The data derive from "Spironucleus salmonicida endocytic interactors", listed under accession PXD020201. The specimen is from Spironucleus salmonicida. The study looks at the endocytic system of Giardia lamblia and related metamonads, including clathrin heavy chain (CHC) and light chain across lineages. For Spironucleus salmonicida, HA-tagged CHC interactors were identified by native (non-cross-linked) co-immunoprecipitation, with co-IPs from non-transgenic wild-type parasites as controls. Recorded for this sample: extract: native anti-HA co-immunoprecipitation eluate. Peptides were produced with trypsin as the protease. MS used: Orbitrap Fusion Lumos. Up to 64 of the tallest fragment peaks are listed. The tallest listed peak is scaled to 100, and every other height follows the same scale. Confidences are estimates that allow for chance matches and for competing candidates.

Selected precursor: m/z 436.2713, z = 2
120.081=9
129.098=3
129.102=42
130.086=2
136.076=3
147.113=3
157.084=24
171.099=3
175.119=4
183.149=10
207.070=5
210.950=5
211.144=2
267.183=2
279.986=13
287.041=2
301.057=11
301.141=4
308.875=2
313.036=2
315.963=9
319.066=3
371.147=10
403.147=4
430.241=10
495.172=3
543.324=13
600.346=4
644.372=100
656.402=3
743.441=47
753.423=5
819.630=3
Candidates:
#1 KVTITGPR (confidence 99%)
PTMs: none; Chemical formula: C38H70N12O11; Calculated mass: 870.5287 Da; Precursor error: -0.7 ppm; Bond coverage: 5 of 7; Measured neutral mass: 870.528 Da; Residues whose order the peaks leave open: T5-P7
Peak labels: {"175.119": "y(1)", "211.144": "b(2)-NH3", "430.241": "y(4)", "543.324": "y(5)", "644.372": "y(6)", "743.441": "y(7)"}